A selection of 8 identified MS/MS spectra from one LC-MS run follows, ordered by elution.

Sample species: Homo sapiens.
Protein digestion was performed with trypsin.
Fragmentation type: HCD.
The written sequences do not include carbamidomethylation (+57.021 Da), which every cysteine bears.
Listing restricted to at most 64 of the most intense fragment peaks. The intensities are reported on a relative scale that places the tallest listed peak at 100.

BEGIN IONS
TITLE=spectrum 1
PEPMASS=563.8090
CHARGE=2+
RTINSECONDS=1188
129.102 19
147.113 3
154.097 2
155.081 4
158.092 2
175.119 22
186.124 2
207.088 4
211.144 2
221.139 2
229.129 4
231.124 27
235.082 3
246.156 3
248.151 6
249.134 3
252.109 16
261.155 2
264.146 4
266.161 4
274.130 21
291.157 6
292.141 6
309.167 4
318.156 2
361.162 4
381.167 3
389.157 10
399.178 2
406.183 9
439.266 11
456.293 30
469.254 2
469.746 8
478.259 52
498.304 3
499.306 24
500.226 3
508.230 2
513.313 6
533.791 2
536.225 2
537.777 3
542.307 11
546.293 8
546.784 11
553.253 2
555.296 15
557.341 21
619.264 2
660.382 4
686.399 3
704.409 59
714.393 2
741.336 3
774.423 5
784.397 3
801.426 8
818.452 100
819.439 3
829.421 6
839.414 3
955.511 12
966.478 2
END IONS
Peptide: (carb)-KHNFTPLAR (almost certain, 99%)
Monoisotopic mass: 1125.6043 Da; Matched intensity: 63%; Backbone bonds with an ion: 7 of 8; Taxon: Homo sapiens; Observed mass: 1125.603 Da; Residues the ladder does not order: P6-L7
Ions assigned: 158.092 (y1-NH3), 175.119 (y1), 211.144 (int. PL), 229.129 (y2-NH3), 246.156 (y2), 252.109 (int. HN), 291.157 (b2-H2O), 292.141 (b2-NH3), 309.167 (b2), 399.178 (int. HNF), 406.183 (b3-NH3), 439.266 (y4-NH3), 456.293 (y4), 469.254 (y8-H2O++), 469.746 (y8-NH3++), 478.259 (y8++), 500.226 (int. HNFT), 553.253 (b4-NH3), 555.296 (precursor-NH3++), 557.341 (y5), 686.399 (y6-H2O), 704.409 (y6), 801.426 (y7-NH3), 818.452 (y7), 955.511 (y8)

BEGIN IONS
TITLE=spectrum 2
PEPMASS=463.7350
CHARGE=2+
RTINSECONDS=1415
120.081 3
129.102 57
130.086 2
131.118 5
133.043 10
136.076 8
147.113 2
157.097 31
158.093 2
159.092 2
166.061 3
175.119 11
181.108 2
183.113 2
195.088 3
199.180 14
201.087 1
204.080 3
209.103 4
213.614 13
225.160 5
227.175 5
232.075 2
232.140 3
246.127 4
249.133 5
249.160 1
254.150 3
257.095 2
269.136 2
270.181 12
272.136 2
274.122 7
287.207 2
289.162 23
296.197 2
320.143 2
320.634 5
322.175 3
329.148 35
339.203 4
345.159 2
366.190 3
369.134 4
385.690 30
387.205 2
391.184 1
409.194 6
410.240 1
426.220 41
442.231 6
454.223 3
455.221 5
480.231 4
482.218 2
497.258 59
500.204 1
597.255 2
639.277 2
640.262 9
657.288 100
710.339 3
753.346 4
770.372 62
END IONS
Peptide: (carb)-ILCAHGGR (almost certain, 99%)
Monoisotopic mass: 925.4552 Da; Matched intensity: 85%; Backbone bonds with an ion: 7 of 7; Taxon: Homo sapiens; Observed mass: 925.455 Da; Residues the ladder does not order: none
Ions assigned: 129.102 (a1), 133.043 (C(cam) immonium), 157.097 (b1), 158.093 (y1-NH3), 175.119 (y1), 181.108 (int. AH-CO), 195.088 (int. HG), 204.080 (int. CA-CO), 209.103 (int. AH), 213.614 (y4++), 232.075 (int. CA), 232.140 (y2), 246.127 (int. LC-CO), 249.133 (y5++), 270.181 (b2), 272.136 (y3-NH3), 274.122 (int. LC), 289.162 (y3), 320.634 (y6-NH3++), 329.148 (y6++), 345.159 (int. LCA), 369.134 (int. CAH), 385.690 (y7++), 409.194 (y4-NH3), 426.220 (y4), 455.221 (precursor-NH3++), 480.231 (y5-NH3), 482.218 (int. LCAH), 497.258 (y5), 640.262 (y6-NH3), 657.288 (y6), 753.346 (y7-NH3), 770.372 (y7)

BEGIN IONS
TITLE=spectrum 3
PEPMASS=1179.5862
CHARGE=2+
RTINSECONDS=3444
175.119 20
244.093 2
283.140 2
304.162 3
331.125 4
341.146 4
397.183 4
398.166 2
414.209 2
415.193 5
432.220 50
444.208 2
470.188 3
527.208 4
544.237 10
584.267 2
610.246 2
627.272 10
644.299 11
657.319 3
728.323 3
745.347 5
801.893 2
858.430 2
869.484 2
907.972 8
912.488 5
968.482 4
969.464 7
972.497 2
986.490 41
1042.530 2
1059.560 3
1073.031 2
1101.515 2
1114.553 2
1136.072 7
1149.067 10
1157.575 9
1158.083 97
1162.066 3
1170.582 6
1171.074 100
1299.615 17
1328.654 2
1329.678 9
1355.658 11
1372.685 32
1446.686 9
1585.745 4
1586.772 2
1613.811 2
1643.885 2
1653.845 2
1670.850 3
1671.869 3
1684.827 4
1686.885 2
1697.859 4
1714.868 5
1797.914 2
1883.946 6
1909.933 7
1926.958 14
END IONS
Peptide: (carb)-AVSNEIVRFPTDQLTPDQER (almost certain, 99%)
Monoisotopic mass: 2357.1612 Da; Matched intensity: 73%; Backbone bonds with an ion: 15 of 19; Taxon: Homo sapiens; Observed mass: 2357.158 Da; Residues the ladder does not order: A1-V2, S3-N4, P10-T11, P16-D17
Ions assigned: 175.119 (y1), 244.093 (int. NE), 283.140 (b3-H2O), 304.162 (y2), 331.125 (int. SNE), 341.146 (int. PDQ), 397.183 (b4-H2O), 398.166 (b4-NH3), 414.209 (y3-H2O), 415.193 (b4), 432.220 (y3), 444.208 (int. SNEI), 470.188 (int. PDQE), 527.208 (b5-NH3), 544.237 (b5), 627.272 (y5-NH3), 644.299 (y5), 657.319 (b6), 728.323 (y6-NH3), 745.347 (y6), 801.893 (y13++), 858.430 (y7), 907.972 (y15++), 912.488 (b8), 968.482 (y8-H2O), 969.464 (y8-NH3), 972.497 (y16++), 986.490 (y8), 1042.530 (b9-NH3), 1059.560 (b9), 1073.031 (y18++), 1101.515 (y9), 1170.582 (precursor-H2O++), 1171.074 (precursor-NH3++), 1299.615 (y11), 1355.658 (b12-NH3), 1372.685 (b12), 1446.686 (y12), 1585.745 (y13-NH3), 1684.827 (y14-NH3), 1686.885 (a15), 1697.859 (b15-NH3), 1714.868 (b15), 1797.914 (y15-NH3), 1909.933 (b17-NH3), 1926.958 (b17)

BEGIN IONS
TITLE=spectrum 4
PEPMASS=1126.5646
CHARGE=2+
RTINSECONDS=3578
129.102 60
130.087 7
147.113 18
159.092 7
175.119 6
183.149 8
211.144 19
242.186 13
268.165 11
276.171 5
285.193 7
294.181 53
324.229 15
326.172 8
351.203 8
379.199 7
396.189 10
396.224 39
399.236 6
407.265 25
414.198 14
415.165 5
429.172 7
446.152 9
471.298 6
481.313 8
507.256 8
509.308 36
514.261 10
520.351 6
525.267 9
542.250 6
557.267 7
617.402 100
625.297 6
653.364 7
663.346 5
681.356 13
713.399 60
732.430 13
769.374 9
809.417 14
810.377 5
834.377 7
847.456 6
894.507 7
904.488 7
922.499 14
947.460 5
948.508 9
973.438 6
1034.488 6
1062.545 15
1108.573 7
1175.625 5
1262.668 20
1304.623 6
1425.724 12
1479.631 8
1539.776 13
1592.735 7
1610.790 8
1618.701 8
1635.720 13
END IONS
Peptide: (carb)-LKNDQANYSLNTDDPLIFK (almost certain, 99%)
Monoisotopic mass: 2251.1121 Da; Matched intensity: 60%; Backbone bonds with an ion: 17 of 18; Taxon: Homo sapiens; Observed mass: 2251.115 Da; Residues the ladder does not order: L1-K2
Ions assigned: 129.102 (a1), 130.087 (y1-NH3), 147.113 (y1), 183.149 (int. PL-CO), 211.144 (int. PL), 268.165 (b2-NH3), 276.171 (y2-H2O), 285.193 (b2), 294.181 (y2), 324.229 (int. PLI), 326.172 (int. DPL), 399.236 (b3), 407.265 (y3), 429.172 (int. NDQA), 446.152 (int. NTDD), 471.298 (int. PLIF), 514.261 (b4), 520.351 (y4), 617.402 (y5), 625.297 (b5-NH3), 732.430 (y6), 810.377 (b7-NH3), 847.456 (y7), 948.508 (y8), 973.438 (b8-NH3), 1062.545 (y9), 1175.625 (y10), 1262.668 (y11), 1304.623 (b11), 1425.724 (y12), 1539.776 (y13), 1610.790 (y14), 1618.701 (b14-NH3), 1635.720 (b14)

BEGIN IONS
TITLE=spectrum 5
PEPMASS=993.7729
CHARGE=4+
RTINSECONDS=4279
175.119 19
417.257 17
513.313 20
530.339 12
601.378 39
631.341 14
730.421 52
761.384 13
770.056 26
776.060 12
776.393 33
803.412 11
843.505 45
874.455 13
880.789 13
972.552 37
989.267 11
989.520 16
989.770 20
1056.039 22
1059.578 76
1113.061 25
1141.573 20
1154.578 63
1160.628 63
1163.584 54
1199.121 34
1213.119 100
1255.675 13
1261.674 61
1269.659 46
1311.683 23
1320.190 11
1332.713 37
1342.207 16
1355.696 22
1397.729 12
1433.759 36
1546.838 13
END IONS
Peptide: KRLDQVEQELNELRETEGGTVLTATTSELEAINKR selected as M+1 (highly likely, 90%)
Monoisotopic mass: 3970.0607 Da; Matched intensity: 85%; Backbone bonds with an ion: 17 of 34; Taxon: Homo sapiens; Observed mass: 3971.062 Da (M+1 peak); Residues the ladder does not order: K1-D4, Q5-E17, N33-K34
Ions assigned: 175.119 (y1), 417.257 (y3), 513.313 (b4), 530.339 (y4), 601.378 (y5), 631.341 (y11++), 730.421 (y6), 776.060 (b20+++), 776.393 (b20+++ 13C), 843.505 (y7), 972.552 (y8), 989.267 (precursor-NH3++++), 989.520 (precursor-NH3++++ 13C), 989.770 (precursor-NH3++++ 13C2), 1056.039 (b17++), 1059.578 (y9), 1113.061 (b19++), 1154.578 (b20-H2O++), 1160.628 (y10), 1163.584 (b20++), 1213.119 (b21++), 1261.674 (y11), 1269.659 (b22++), 1311.683 (b23-NH3++), 1320.190 (b23++), 1332.713 (y12), 1355.696 (b24++), 1433.759 (y13), 1546.838 (y14)

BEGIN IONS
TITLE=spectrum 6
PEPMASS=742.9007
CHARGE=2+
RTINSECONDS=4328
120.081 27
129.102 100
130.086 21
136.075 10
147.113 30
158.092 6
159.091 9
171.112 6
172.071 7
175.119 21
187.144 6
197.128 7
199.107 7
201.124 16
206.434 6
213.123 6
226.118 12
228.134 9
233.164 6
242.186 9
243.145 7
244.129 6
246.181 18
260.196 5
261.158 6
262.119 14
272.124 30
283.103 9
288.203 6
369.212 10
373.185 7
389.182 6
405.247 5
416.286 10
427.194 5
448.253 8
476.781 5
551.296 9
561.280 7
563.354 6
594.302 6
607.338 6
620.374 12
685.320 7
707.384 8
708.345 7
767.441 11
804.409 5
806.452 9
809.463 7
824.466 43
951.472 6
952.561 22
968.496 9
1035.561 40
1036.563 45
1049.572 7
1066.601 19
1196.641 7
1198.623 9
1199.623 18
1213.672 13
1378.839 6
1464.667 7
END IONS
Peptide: (carb)-DIFNKGFGFGLVK (almost certain, 99%)
Monoisotopic mass: 1483.7823 Da; Matched intensity: 49%; Backbone bonds with an ion: 10 of 12; Taxon: Homo sapiens; Observed mass: 1483.787 Da; Residues the ladder does not order: D1-I2, G10-L11
Ions assigned: 120.081 (F immonium), 129.102 (y1-H2O), 130.086 (y1-NH3), 147.113 (y1), 244.129 (a2), 246.181 (y2), 262.119 (int. GFG), 272.124 (b2), 416.286 (y4), 476.781 (y9++), 563.354 (y5), 607.338 (y11++), 620.374 (y6), 767.441 (y7), 824.466 (y8), 952.561 (y9), 1049.572 (y10-NH3), 1066.601 (y10), 1196.641 (y11-NH3), 1213.672 (y11)

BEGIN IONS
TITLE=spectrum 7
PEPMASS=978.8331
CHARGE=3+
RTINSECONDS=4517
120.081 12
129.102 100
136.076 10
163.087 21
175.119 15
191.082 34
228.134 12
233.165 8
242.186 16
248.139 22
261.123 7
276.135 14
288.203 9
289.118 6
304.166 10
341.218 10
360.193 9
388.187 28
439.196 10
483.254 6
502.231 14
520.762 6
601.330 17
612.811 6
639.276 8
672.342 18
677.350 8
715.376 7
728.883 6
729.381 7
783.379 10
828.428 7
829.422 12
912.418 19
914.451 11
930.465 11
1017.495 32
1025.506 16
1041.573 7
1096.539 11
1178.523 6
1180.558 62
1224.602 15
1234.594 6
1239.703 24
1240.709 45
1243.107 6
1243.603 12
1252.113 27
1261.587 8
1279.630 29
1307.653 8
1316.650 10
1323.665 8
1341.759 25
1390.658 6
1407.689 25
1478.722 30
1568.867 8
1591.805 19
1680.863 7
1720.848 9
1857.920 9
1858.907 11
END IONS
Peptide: (carb)-FIKPLSNAYHELAQVYSTNNPSELR (almost certain, 99%)
Monoisotopic mass: 2933.4672 Da; Matched intensity: 51%; Backbone bonds with an ion: 17 of 24; Taxon: Homo sapiens; Observed mass: 2933.477 Da; Residues the ladder does not order: P4-Y9, P21-E23
Ions assigned: 120.081 (F immonium), 136.076 (Y immonium), 163.087 (a1), 175.119 (y1), 191.082 (b1), 228.134 (int. QV), 242.186 (int. IK), 288.203 (y2), 304.166 (b2), 483.254 (int. PLSNA), 601.330 (y5), 672.342 (b11++), 715.376 (y6), 728.883 (b12++), 729.381 (b12++ 13C), 828.428 (b14++), 829.422 (y7), 930.465 (y8), 1017.495 (y9), 1180.558 (y10), 1243.107 (y22-H2O++), 1243.603 (y22-NH3++), 1252.113 (y22++), 1279.630 (y11), 1307.653 (y23-NH3++), 1390.658 (y12-NH3), 1407.689 (y12), 1478.722 (y13), 1591.805 (y14), 1720.848 (y15), 1857.920 (y16), 1858.907 (y16 13C)

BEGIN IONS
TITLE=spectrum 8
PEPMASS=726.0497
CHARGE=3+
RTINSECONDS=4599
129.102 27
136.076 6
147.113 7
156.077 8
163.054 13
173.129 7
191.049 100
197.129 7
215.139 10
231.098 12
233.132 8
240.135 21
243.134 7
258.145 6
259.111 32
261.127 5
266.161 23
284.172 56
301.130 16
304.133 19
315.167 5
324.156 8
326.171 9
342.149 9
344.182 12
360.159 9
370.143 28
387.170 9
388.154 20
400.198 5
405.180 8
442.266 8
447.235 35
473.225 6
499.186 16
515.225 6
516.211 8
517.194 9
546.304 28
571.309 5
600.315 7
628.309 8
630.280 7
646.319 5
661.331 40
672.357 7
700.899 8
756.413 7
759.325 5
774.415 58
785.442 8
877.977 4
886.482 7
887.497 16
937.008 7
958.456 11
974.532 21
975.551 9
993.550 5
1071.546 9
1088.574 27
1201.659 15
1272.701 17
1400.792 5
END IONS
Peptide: (carb)-M(ox)LTELEKALNSIIDVYHK (almost certain, 99%)
Monoisotopic mass: 2175.1246 Da; Matched intensity: 76%; Backbone bonds with an ion: 15 of 17; Taxon: Homo sapiens; Observed mass: 2175.127 Da; Residues the ladder does not order: E4-E6
Ions assigned: 129.102 (y1-H2O), 136.076 (Y immonium), 147.113 (y1), 163.054 (a1), 191.049 (b1), 197.129 (int. LT-H2O), 215.139 (int. LT), 231.098 (int. TE), 240.135 (b2-CH4SO), 243.134 (int. EL), 258.145 (int. EK), 266.161 (y2-H2O), 284.172 (y2), 301.130 (int. YH), 304.133 (b2), 315.167 (int. LNS), 326.171 (int. LTE-H2O), 344.182 (int. LTE), 387.170 (b3-H2O), 400.198 (int. VYH), 405.180 (b3), 442.266 (int. LEKA), 447.235 (y3), 473.225 (int. TELE), 515.225 (int. DVYH), 516.211 (b4-H2O), 546.304 (y4), 661.331 (y5), 700.899 (y12++), 774.415 (y6), 877.977 (y15-NH3++), 886.482 (y15++), 887.497 (y7), 937.008 (y16++), 958.456 (b8-NH3), 974.532 (y8), 993.550 (y17++), 1071.546 (b9-NH3), 1088.574 (b9), 1201.659 (y10), 1272.701 (y11), 1400.792 (y12)